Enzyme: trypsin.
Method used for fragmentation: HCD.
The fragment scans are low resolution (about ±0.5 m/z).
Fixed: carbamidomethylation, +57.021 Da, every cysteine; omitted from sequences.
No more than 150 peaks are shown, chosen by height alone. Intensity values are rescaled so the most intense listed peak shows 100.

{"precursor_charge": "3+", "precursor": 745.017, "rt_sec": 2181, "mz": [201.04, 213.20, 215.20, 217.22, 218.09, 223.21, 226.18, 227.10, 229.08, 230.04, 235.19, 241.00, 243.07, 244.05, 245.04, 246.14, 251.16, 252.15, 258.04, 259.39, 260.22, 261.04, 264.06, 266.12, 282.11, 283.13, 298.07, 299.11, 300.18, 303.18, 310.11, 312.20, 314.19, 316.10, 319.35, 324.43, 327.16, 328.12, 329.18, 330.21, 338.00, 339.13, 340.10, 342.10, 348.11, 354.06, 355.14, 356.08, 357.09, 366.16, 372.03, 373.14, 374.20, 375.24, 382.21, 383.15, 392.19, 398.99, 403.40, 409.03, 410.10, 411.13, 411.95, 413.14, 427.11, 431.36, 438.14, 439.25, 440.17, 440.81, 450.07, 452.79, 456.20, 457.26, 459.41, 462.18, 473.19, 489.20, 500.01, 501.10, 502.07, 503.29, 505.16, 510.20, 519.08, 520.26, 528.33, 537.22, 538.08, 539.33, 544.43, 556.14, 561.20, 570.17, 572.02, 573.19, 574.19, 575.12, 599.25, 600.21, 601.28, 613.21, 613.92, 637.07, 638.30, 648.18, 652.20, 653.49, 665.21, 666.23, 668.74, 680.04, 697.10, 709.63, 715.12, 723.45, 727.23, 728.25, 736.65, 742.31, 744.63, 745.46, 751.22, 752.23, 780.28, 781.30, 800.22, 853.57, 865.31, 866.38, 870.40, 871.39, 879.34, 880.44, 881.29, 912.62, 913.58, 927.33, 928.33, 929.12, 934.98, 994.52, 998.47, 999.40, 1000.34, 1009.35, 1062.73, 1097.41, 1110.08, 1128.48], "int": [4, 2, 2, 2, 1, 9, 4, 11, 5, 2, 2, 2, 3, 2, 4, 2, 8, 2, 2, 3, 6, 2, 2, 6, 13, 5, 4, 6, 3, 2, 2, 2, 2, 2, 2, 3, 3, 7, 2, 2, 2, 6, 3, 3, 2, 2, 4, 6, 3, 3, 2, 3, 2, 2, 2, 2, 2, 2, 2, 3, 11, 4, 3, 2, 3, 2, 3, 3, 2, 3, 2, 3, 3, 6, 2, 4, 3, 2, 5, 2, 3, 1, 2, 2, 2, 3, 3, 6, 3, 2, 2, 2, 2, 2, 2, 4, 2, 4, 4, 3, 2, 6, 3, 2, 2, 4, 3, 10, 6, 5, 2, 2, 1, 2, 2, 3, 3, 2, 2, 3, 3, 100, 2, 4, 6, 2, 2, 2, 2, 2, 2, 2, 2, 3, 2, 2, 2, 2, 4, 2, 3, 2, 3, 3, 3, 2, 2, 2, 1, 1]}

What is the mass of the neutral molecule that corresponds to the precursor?
From (m/z − 1.00728) × 3 we get 2232.029 Da.

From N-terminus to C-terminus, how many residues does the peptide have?
19 residues long.

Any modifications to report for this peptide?
None to report.

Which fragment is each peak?
* 303.18 = y2
* 537.22 = y4
* 665.21 = y5
* 780.28 = y6
* 927.33 = y7
* 998.47 = y8
* 613.21 = y10++
* 282.11 = b3
* 410.10 = b4
* 751.22 = b7
* 1009.35 = b9
* 505.16 = b9++
* 727.23 = b13++
* 520.26 = y4-NH3
* 264.06 = b3-H2O
* 411.13 = b4 isotope
* 781.30 = y6 isotope

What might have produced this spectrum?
{"SGHQPMLEEPEAFDQSFRK": "99%"}

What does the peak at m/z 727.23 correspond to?
The peak at m/z 727.23 is b13++: the first 13 residues (SGHQPMLEEPEAF), charge 2+.

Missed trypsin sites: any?
Cleavage was missed after R18, for a total of 1.